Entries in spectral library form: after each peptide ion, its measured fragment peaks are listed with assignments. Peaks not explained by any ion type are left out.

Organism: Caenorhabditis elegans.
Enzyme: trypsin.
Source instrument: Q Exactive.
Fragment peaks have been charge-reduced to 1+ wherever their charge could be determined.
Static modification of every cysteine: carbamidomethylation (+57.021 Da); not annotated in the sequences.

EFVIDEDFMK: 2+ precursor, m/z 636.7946
```
1) 147.112:205 [y1]
2) 249.123:999 [a2]
3) 277.117:192 [b2]
4) 278.152:215 [y2]
5) 669.294:157 [y5]
6) 784.327:291 [y6]
7) 897.396:292 [y7]
8) 996.471:230 [y8]
```
Reliability: 99%

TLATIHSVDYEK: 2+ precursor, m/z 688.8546
```
1) 147.112:557 [y1]
2) 187.144:999 [a2]
3) 215.139:437 [b2]
4) 286.176:74 [b3]
5) 369.213:166 [b4-H2O]
6) 387.226:231 [b4]
7) 439.215:99 [y3]
8) 740.343:90 [y6]
9) 877.405:428 [y7]
10) 990.498:117 [y8]
11) 1091.534:89 [y9]
12) 1162.582:79 [y10]
```
Reliability: 99%

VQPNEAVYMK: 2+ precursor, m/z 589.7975
```
1) 147.112:139 [y1]
2) 173.092:20 [EA-CO internal]
3) 200.138:40 [a2]
4) 201.087:31 [EA internal]
5) 211.107:202 [b2-NH3]
6) 212.103:91 [PN internal]
7) 228.134:277 [b2]
8) 278.154:33 [y2]
9) 341.146:103 [PNE internal]
10) 412.182:195 [PNEA internal]
11) 441.218:175 [y3]
12) 467.720:24 [y8-NH3^2]
13) 511.251:119 [PNEAV internal]
14) 531.257:68 [y9-H2O^2]
15) 611.319:41 [y5]
16) 674.317:169 [PNEAVY internal]
17) 740.369:28 [y6]
18) 854.408:84 [y7]
19) 951.458:999 [y8]
```
Reliability: 99%